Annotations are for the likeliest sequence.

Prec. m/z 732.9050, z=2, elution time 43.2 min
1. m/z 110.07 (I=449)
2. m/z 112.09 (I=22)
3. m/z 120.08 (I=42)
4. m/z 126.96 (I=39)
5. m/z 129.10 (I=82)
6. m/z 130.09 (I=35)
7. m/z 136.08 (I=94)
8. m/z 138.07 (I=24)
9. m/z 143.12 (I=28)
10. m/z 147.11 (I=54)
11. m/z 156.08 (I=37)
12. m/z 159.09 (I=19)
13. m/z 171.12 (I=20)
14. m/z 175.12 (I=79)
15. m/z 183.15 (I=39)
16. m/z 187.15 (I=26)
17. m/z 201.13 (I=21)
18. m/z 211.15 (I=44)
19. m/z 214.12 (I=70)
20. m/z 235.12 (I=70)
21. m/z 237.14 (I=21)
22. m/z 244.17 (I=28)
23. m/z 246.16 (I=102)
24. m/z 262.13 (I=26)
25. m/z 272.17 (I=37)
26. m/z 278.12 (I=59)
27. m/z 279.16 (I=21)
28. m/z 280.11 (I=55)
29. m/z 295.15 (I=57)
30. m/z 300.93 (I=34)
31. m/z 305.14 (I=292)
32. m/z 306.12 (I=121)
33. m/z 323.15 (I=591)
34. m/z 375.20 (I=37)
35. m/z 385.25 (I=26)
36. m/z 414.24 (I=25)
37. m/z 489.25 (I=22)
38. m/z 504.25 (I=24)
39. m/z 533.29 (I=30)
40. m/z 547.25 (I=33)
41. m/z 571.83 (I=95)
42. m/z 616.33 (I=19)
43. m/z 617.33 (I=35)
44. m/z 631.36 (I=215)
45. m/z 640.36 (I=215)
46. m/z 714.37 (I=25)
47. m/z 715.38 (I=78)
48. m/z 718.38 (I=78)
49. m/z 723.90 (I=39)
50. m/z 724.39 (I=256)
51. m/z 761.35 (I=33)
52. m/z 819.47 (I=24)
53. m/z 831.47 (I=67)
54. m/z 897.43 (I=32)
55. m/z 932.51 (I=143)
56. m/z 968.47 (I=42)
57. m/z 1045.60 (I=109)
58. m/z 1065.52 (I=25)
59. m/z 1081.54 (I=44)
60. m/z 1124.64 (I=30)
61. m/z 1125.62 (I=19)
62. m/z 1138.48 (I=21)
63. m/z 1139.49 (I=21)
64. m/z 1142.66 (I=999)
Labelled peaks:
y1	175.12
y2	246.16
y3	375.20
y4	504.25
y6	718.38
y7	831.47
y8	932.51
y9	1045.60
y10	1142.66
y10++	571.83
y11++	640.36
b3	323.15
b5	533.29
y10-H2O	1124.64
y11-H2O++	631.36
b3-H2O	305.14
b3-NH3	306.12
b6-H2O	616.33
a3	295.15
precursor-H2O++	723.90
precursor-NH3++	724.39
int. PL-CO	183.15
int. PL	211.15
int. HP	235.12
imm. H	110.07
imm. R-NH3	112.09
Peptide candidates:
1. ANHPLTLTLEEAR, probability 99%
PTMs: none
Elemental formula: C63H105N19O21
Theoretical neutral mass: 1463.7732 Da
Error: +15.1 ppm
Intensity explained: 75%

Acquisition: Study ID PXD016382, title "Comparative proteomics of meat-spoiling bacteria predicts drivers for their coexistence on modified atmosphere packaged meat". The peptides come from proteins digested with trypsin. Precursors were fragmented using HCD; instrument: Q Exactive HF-X.